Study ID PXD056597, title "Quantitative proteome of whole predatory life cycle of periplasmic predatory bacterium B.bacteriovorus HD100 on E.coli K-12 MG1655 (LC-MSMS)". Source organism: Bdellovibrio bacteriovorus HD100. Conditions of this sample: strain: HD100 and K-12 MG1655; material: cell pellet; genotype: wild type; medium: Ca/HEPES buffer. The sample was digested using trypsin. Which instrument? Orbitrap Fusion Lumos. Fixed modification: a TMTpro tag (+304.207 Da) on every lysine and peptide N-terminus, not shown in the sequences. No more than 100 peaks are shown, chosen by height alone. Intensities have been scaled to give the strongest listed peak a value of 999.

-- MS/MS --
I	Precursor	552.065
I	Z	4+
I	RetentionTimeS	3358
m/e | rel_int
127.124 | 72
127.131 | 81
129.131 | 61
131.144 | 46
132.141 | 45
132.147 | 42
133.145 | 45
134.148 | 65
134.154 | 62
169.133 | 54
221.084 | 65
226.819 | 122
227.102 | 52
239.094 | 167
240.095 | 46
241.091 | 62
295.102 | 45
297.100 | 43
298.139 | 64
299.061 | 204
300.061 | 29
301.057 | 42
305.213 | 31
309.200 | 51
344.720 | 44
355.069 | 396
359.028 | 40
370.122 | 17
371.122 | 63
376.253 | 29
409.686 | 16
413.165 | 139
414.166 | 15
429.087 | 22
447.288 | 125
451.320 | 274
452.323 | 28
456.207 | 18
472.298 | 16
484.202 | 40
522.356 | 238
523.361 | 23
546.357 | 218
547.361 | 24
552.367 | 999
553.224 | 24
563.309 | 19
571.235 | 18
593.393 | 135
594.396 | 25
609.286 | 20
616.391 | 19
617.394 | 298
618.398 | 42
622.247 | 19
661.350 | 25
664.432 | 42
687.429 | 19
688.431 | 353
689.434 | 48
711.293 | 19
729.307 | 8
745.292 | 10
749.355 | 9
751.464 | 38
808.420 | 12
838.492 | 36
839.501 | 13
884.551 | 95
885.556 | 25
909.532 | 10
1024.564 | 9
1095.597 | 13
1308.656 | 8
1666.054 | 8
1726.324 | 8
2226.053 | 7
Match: AAVAAPVPEADASSAAAK
Posterior probability: 99%
Modifications: only the fixed ones
Elemental formula: C84[13C]14H163N21[15N]4O31
Explained intensity: 53%
Protein match: Translation initiation factor IF-2 (infB, Q6MMS6)
Protein positions: 75-92
Species: Bdellovibrio bacteriovorus
Neutral mass: 2204.231 Da
Residues the ladder does not order: P6-V7, P8-E9
Marked peaks:
451.32  y1
522.36  y2
593.39  y3
664.43  y4
751.46  y5
838.49  y6
909.53  y7
1024.56  y8
1095.60  y9
661.35  y11(2+)
376.25  b1
447.29  b2
546.36  b3
617.39  b4
688.43  b5
884.55  b7
227.10  int PE
298.14  int PEA
413.17  int PEAD
484.20  int PEADA
571.24  int PEADAS
609.29  int PVPEAD
305.21  intact tag
127.12  reporter ion
127.13  reporter ion
129.13  reporter ion
131.14  reporter ion
132.14  reporter ion
132.15  reporter ion
133.15  reporter ion
134.15  reporter ion
134.15  reporter ion
414.17  int PEAD isotope
452.32  y1 isotope
523.36  y2 isotope
547.36  b3 isotope
594.40  y3 isotope
618.40  b4 isotope
689.43  b5 isotope
839.50  y6 isotope
885.56  b7 isotope